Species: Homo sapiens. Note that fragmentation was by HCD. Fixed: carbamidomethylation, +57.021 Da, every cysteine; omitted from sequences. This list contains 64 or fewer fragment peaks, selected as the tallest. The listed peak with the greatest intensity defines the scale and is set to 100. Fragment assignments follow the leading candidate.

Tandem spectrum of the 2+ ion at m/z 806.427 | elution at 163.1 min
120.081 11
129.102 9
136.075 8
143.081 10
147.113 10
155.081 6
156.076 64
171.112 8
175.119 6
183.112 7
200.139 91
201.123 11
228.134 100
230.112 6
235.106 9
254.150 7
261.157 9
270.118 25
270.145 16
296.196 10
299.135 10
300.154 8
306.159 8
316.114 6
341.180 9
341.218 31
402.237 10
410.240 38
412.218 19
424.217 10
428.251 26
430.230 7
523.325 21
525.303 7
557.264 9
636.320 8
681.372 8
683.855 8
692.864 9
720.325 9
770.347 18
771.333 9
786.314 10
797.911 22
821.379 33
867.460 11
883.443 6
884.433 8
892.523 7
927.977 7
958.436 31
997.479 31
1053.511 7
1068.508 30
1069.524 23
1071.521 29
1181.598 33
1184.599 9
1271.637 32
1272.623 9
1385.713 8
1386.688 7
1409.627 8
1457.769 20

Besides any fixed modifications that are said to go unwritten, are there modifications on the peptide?
No modifications to list.

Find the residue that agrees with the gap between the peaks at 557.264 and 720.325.
Gap: 163.061 | Match: tyrosine (Y) | Residue mass: 163.063

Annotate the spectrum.
136.075	Imm-Y
156.076	y1
183.112	int(LS-H2O)
200.139	a2
201.123	int(LS)
228.134	b2
270.118	y2
341.218	b3
410.240	b4-H2O
428.251	b4
523.325	b5-H2O
557.264	y5
636.320	y11++
683.855	y12-H2O++
692.864	y12++
720.325	y6
797.911	parent-NH3++
821.379	y7
892.523	b8
958.436	y8
1053.511	y9-H2O
1071.521	y9
1184.599	y10
1271.637	y11

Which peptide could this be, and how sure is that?
NILSILHTYSSLNH
Reliability: 0.99
Competing matches: n/a